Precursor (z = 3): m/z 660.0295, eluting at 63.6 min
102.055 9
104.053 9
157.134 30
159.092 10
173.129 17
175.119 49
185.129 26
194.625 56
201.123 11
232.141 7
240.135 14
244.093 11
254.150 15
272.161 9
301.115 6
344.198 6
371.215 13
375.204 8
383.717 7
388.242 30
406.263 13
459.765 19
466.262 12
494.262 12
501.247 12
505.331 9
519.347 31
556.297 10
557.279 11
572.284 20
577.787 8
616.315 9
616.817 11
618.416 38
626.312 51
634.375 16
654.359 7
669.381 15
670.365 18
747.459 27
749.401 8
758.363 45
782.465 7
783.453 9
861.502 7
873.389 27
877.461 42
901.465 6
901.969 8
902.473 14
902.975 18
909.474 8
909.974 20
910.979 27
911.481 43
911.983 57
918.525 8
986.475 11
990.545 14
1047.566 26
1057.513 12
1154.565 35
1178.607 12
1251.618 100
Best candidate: [TMTpro]-TLVENGEMILADGRR [confident, 99%]
Modifications: a TMTpro tag on the N-terminus
Formula: C77[13C]7H145N23[15N]2O27S
Calculated monoisotopic mass: 1977.0638 Da
Mass error: +1.4 ppm
Explained intensity: 37%
Backbone bonds with an ion: 11 of 14
Protein: von Willebrand factor A domain-containing protein 8 (Vwa8, Q8CC88)
Location: 861-875
Precursor neutral mass: 1977.067 Da
Order not fixed by the main ion series: L10-D12, G13-R14
Explained peaks:
E immonium	102.055
M immonium	104.053
y(1)	175.119
y(3)^2	194.625
ADG internal	244.093
ENG internal	301.115
y(6)^2	344.198
y(3)-NH3	371.215
y(3)	388.242
b(1)	406.263
y(8)^2	466.262
b(2)	519.347
y(5)-H2O	556.297
y(5)-NH3	557.279
y(11)^2	616.315
y(11)^2 isotope	616.817
b(3)	618.416
prec-NH3^3	654.359
y(6)-H2O	669.381
y(6)-NH3	670.365
b(4)	747.459
y(7)-H2O	782.465
y(7)-NH3	783.453
b(5)	861.502
b(6)	918.525
b(7)	1047.566
b(8)	1178.607

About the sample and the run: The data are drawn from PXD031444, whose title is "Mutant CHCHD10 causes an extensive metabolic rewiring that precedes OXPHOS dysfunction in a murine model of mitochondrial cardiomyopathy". organism=Mus musculus. Experimental condition: material: heart. Peptides were generated by digestion with trypsin. Acquired on Orbitrap Fusion Lumos with HCD.